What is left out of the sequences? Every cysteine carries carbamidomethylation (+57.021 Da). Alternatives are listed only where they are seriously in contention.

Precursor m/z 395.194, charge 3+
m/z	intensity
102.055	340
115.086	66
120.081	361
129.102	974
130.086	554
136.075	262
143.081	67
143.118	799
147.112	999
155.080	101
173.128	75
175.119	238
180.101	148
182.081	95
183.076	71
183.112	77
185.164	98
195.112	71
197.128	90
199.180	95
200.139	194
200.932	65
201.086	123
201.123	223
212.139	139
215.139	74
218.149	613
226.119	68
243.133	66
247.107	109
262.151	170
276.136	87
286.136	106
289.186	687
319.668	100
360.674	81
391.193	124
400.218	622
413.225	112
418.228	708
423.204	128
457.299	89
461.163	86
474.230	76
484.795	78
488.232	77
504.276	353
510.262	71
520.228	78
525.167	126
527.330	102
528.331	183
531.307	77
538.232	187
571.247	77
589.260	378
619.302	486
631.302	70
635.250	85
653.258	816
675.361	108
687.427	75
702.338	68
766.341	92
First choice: KM[+15.9949]FDDLEAAK
ID confidence: 0.99
Elemental formula: C51H82N12O18S; Calculated monoisotopic mass: 1182.5591 Da; Bond coverage: 8 of 9; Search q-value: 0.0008; Observed mass: 1182.560 Da; Order not fixed by the main ion series: K1-M2
Fragment ions: 102.055: Imm-E, 115.086: int. AA-CO, 120.081: Imm-F, 129.102: y1-H2O, 130.086: y1-NH3, 143.081: int. AA, 147.112: y1, 183.076: int. EA-H2O, 200.139: y2-H2O, 201.086: int. EA, 201.123: y2-NH3, 212.139: b2-CH4SO, 215.139: int. LE-CO, 218.149: y2, 243.133: int. LE, 276.136: b2, 289.186: y3, 400.218: y4-H2O, 418.228: y4, 423.204: b3, 474.230: b4-CH4SO, 525.167: int. M[+15.9949]FDD, 531.307: y5, 538.232: b4, 589.260: b5-CH4SO, 635.250: b5-H2O, 653.258: b5, 766.341: b6

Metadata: The study's record names Dictyostelium discoideum and Salmonella enterica subsp. enterica serovar Typhimurium str. 14028S. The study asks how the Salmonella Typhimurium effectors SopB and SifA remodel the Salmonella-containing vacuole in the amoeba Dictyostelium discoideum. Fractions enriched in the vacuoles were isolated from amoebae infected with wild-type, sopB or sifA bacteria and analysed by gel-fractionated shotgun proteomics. The proteins were cleaved with trypsin. Measured on Q Exactive (HCD).